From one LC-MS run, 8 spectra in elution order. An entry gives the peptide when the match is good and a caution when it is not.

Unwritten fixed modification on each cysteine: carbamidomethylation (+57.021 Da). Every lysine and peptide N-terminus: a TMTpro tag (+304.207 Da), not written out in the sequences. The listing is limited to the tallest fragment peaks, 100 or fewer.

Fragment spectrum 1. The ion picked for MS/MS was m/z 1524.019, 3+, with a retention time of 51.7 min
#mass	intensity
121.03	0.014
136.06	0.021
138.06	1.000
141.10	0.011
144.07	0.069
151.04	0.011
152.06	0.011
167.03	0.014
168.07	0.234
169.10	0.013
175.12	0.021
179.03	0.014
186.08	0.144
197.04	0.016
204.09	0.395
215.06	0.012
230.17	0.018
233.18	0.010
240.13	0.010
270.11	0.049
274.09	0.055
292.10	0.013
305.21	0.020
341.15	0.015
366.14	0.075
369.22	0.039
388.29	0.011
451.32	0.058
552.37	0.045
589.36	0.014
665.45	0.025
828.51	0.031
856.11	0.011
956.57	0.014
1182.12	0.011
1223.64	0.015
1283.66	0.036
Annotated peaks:
451.32 y1
552.37 y2
665.45 y3
828.51 y4
956.57 y5
589.36 b3
138.06 ox HexNAc fragment
144.07 ox HexNAc fragment
168.07 ox HexNAc-2H2O
186.08 ox HexNAc-H2O
204.09 ox HexNAc
274.09 ox NeuAc-H2O
292.10 ox NeuAc
366.14 ox HexHexNAc
856.11 Y1(3+)
1182.12 Y0(2+)
1283.66 Y1(2+)
305.21 intact tag
Leading candidate: GNITEYQCHQYITK, glycosylated (about 2206 Da of glycan, composition uncertain), taking the precursor as the M+1 isotope peak (90%)
Neutral mass: 4569.035 Da

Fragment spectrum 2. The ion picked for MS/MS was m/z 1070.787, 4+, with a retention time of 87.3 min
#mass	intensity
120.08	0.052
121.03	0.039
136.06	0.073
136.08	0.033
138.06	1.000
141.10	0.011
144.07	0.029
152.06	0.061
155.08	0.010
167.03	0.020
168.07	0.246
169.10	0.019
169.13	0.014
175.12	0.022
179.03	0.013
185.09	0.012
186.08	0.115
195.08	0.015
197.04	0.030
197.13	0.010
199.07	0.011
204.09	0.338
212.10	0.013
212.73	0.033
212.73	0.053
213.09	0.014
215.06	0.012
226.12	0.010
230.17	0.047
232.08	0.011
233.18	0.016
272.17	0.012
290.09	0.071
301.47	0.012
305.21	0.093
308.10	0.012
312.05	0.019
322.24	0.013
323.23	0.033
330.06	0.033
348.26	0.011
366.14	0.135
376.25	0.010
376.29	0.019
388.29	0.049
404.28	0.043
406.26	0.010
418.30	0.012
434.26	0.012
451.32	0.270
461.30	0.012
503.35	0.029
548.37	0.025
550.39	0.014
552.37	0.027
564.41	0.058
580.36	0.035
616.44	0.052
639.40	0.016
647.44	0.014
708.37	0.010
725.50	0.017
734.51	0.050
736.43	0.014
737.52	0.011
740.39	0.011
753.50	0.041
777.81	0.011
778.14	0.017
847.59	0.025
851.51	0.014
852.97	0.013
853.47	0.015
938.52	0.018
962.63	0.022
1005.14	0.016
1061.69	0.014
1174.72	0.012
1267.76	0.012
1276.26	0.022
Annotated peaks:
451.32 y1
564.41 y2
734.51 y4
847.59 y5
962.63 y6
1061.69 y7
404.28 b1
503.35 b2
616.44 b3
753.50 b4
376.29 a1
725.50 a4
138.06 ox HexNAc fragment
144.07 ox HexNAc fragment
168.07 ox HexNAc-2H2O
186.08 ox HexNAc-H2O
204.09 ox HexNAc
290.09 ox NeuGc-H2O
308.10 ox NeuGc
366.14 ox HexHexNAc
1174.72 Y0(2+)
1276.26 Y1(2+)
212.10 internal PN
305.21 intact tag
Leading candidate: VVLHPN[+1929.6719]HSVVDIGLIK at M+2 (90%)
PTMs: an N-glycan of composition HexNAc4Hex5NeuGc1 on N6; Molecular formula: C169[13C]14H303N29[15N]4O81; Species: Mus musculus; Neutral mass: 4279.119 Da (M+2 peak)

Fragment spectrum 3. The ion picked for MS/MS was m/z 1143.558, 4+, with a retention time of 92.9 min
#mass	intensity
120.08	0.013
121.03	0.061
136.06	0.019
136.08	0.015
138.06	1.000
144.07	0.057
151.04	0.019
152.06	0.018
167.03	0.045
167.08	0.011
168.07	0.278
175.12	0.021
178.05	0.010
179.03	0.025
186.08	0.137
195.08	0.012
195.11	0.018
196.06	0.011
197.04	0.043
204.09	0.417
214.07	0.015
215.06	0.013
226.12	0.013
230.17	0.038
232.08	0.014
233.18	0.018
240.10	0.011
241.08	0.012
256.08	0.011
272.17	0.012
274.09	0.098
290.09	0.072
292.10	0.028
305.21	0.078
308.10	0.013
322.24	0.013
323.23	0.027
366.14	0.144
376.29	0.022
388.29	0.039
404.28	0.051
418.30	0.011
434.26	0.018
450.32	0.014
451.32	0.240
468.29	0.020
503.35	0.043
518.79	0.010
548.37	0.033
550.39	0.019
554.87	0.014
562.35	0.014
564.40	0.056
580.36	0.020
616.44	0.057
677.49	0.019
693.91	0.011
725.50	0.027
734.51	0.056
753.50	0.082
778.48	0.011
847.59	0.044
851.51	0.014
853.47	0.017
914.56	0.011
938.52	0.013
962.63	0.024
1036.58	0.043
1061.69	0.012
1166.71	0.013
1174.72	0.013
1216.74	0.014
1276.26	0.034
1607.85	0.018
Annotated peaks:
451.32 y1
564.40 y2
677.49 y3
734.51 y4
847.59 y5
962.63 y6
1061.69 y7
404.28 b1
503.35 b2
616.44 b3
753.50 b4
693.91 b10(2+)
376.29 a1
725.50 a4
138.06 ox HexNAc fragment
144.07 ox HexNAc fragment
168.07 ox HexNAc-2H2O
186.08 ox HexNAc-H2O
204.09 ox HexNAc
274.09 ox NeuAc-H2O
290.09 ox NeuGc-H2O
292.10 ox NeuAc
308.10 ox NeuGc
366.14 ox HexHexNAc
1174.72 Y0(2+)
1276.26 Y1(2+)
305.21 intact tag
Leading candidate: VVLHPN[+2220.7674]HSVVDIGLIK at M+2 (90%)
PTMs: an N-glycan of composition HexNAc4Hex5NeuAc1NeuGc1 on N6; Molecular formula: C180[13C]14H320N30[15N]4O89; Species: Mus musculus; Neutral mass: 4570.203 Da (M+2 peak)

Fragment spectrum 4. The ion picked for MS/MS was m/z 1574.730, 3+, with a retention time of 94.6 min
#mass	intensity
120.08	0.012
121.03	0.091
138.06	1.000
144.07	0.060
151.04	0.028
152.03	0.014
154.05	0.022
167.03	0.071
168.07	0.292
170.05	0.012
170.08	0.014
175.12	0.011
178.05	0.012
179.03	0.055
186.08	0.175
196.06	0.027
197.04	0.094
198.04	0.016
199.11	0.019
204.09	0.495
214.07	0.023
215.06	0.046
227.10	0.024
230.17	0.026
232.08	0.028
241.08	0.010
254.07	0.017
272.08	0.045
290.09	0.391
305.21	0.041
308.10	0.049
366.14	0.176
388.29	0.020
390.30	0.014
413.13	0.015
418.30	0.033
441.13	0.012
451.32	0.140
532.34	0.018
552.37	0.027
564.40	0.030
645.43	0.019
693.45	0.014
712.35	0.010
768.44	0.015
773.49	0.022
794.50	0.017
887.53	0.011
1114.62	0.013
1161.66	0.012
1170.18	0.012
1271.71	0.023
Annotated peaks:
451.32 y1
564.40 y2
693.45 y3
794.50 y4
418.30 b1
532.34 b2
645.43 b3
773.49 b4
887.53 b5
1114.62 b8-H2O
390.30 a1
138.06 ox HexNAc fragment
144.07 ox HexNAc fragment
168.07 ox HexNAc-2H2O
186.08 ox HexNAc-H2O
204.09 ox HexNAc
290.09 ox NeuGc-H2O
308.10 ox NeuGc
366.14 ox HexHexNAc
1170.18 Y0(2+)
1271.71 Y1(2+)
305.21 intact tag
Leading candidate: LNLQNSASISNVTEIK plus an N-glycan near 2383 Da; its composition is open (90%)
Neutral mass: 4721.168 Da

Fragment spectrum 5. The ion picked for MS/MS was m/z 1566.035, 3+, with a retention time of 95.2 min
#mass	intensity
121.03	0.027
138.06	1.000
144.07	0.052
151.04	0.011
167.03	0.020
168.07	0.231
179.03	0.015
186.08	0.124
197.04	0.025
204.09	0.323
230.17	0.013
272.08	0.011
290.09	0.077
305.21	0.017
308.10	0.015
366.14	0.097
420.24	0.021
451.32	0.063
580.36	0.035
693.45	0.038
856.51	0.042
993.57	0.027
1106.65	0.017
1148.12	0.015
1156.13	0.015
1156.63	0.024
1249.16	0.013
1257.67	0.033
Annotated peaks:
451.32 y1
580.36 y2
693.45 y3
856.51 y4
993.57 y5
1106.65 y6
420.24 b1
138.06 ox HexNAc fragment
144.07 ox HexNAc fragment
168.07 ox HexNAc-2H2O
186.08 ox HexNAc-H2O
204.09 ox HexNAc
366.14 ox HexHexNAc
1156.13 Y0(2+)
1257.67 Y1(2+)
305.21 intact tag
1156.63 Y0(2+) M+1
Leading candidate: DNATQEEILHYLEK with an N-glycan of about 2385 Da, composition not settled (90%)
Neutral mass: 4695.083 Da

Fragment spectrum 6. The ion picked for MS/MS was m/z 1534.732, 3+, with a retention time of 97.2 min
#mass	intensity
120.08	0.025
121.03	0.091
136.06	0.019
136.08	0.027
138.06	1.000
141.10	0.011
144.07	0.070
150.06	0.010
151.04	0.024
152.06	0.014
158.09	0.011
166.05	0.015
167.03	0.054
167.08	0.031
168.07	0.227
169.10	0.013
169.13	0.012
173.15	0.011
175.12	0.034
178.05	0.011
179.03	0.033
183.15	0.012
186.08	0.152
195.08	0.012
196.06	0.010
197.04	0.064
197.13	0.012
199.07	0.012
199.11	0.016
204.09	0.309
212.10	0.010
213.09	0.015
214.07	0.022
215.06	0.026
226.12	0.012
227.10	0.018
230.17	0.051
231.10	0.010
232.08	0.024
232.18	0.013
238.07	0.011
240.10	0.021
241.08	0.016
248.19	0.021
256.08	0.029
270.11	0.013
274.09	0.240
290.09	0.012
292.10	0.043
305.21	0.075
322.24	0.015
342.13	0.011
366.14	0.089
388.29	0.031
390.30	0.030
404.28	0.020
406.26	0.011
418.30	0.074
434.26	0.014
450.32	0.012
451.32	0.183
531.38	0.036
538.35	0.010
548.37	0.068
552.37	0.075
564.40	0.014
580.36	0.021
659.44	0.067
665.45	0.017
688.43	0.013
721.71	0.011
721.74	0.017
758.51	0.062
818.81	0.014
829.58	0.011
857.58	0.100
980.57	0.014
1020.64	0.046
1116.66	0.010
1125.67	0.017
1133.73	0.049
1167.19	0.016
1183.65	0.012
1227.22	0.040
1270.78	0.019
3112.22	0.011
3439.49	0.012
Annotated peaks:
451.32 y1
552.37 y2
665.45 y3
980.57 y6
418.30 b1
531.38 b2
659.44 b3
758.51 b4
857.58 b5
1020.64 b6
1133.73 b7
1270.78 b8
390.30 a1
829.58 a5
138.06 ox HexNAc fragment
144.07 ox HexNAc fragment
168.07 ox HexNAc-2H2O
186.08 ox HexNAc-H2O
204.09 ox HexNAc
274.09 ox NeuAc-H2O
292.10 ox NeuAc
366.14 ox HexHexNAc
1125.67 Y0(2+)
1227.22 Y1(2+)
136.08 imm(Y)
305.21 intact tag
Leading candidate: LLQVVYLHSNNITK with an N-glycan of about 2352 Da, composition not settled (90%)
Neutral mass: 4601.174 Da

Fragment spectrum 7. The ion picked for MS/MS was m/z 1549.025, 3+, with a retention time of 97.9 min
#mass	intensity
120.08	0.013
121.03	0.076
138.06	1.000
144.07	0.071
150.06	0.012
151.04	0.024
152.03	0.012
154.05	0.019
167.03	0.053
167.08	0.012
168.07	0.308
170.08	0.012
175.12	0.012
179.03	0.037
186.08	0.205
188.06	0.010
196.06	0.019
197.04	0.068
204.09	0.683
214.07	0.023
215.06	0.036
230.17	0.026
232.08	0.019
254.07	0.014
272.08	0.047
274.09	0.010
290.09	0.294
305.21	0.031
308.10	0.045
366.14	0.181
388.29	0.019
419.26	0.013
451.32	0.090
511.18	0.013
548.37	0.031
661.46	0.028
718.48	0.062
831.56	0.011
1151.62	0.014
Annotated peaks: none
Leading candidate: unidentified
Neutral mass: 4644.053 Da

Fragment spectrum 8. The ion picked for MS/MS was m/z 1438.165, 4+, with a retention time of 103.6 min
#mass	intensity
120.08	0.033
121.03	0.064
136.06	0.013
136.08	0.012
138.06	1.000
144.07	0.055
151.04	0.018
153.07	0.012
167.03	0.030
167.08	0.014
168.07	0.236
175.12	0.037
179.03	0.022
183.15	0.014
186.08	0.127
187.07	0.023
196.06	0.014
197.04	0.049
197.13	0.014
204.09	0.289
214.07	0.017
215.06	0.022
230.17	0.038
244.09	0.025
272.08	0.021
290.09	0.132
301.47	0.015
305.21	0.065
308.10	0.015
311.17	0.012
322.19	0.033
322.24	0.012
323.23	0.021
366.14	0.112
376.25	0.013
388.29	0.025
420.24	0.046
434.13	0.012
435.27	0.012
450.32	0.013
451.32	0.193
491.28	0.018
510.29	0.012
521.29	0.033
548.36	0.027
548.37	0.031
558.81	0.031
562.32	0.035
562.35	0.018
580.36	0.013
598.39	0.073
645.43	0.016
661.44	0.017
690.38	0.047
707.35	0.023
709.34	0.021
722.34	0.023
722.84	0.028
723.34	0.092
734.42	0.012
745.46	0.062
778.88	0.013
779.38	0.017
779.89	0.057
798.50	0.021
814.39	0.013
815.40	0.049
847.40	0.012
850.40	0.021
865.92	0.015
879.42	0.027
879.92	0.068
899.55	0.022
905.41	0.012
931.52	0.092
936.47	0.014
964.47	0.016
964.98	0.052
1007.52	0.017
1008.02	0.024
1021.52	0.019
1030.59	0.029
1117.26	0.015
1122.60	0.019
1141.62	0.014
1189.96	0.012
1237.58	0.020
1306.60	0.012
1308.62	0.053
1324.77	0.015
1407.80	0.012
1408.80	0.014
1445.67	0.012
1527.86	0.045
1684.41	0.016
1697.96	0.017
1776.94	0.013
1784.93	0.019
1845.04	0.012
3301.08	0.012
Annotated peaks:
175.12 y1
322.19 y2
435.27 y3
548.36 y4
661.44 y5
798.50 y6
899.55 y7
1324.77 y11
420.24 b1
491.28 b2
562.32 b3
690.38 b4
850.40 b5
1237.58 b10
1308.62 b11
1445.67 b12
723.34 b12(2+)
779.89 b13(2+)
815.40 b14(2+)
879.92 b15(2+)
936.47 b16(2+)
964.98 b17(2+)
1021.52 b18(2+)
138.06 ox HexNAc fragment
144.07 ox HexNAc fragment
168.07 ox HexNAc-2H2O
186.08 ox HexNAc-H2O
204.09 ox HexNAc
366.14 ox HexHexNAc
1122.60 Y0(3+)
1784.93 Y1(2+)
120.08 imm(F)
305.21 intact tag
Leading candidate: DAAQCSGGSVAHIAELGLPTNLTHILLFR carrying about 2384 Da of N-glycan of unsettled composition (90%)
Neutral mass: 5748.631 Da

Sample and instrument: Biological source: Mus musculus. Experimental condition: run type: fraction series; material: leukemia cells from xenograft; health: CRLF2-rearranged Ph-like B-cell acute lymphoblastic leukemia; treatment: ruxolitinib in vivo; extract: TiO2 phosphopeptide enrichment; mixed channels: ruxolitinib 0, 3, 7, 28, 56 days in two xenograft models; fraction: 3. Proteolytic enzyme: trypsin. Measured on Q Exactive HF (HCD).